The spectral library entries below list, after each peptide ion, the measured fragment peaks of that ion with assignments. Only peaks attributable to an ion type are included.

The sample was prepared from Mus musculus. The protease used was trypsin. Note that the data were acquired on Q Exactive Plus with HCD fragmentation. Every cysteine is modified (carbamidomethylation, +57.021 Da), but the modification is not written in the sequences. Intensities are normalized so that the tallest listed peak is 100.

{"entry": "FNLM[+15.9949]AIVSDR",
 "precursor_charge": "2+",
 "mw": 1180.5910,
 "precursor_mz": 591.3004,
 "ions": [[86.097, 100, "Imm-L/I"], [104.053, 6, "Imm-M"], [120.081, 58, "Imm-F"], [175.118, 25, "y1"], [234.124, 6, "a2"], [262.118, 20, "b2"], [360.154, 6, "y3-NH3"], [476.247, 11, "y4"], [559.305, 10, "parent-CH4SO++"], [589.328, 10, "y5"], [660.370, 15, "y6"], [743.404, 7, "y7-CH4SO"], [807.407, 7, "y7"]]}
ID confidence: 0.99

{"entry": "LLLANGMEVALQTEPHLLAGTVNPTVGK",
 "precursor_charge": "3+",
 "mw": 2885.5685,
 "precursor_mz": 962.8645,
 "ions": [[199.107, 21, "int(PT)"], [199.180, 72, "a2"], [201.123, 20, "int(TV)"], [204.133, 17, "y2"], [227.102, 47, "int(EP)"], [227.174, 100, "b2"], [242.148, 17, "y5-H2O++"], [298.211, 17, "int(LLA)"], [303.201, 10, "y3"], [340.257, 38, "b3"], [501.302, 58, "y5"], [565.331, 21, "b6-NH3"], [615.336, 23, "y6"], [702.397, 17, "y14++"], [872.481, 31, "y9"], [943.517, 37, "y10"], [973.534, 38, "y19++"], [1023.070, 18, "y20++"], [1056.603, 18, "y11"], [1087.584, 21, "y21++"], [1403.802, 72, "y14"], [1633.866, 16, "y16"]]}
ID confidence: 0.99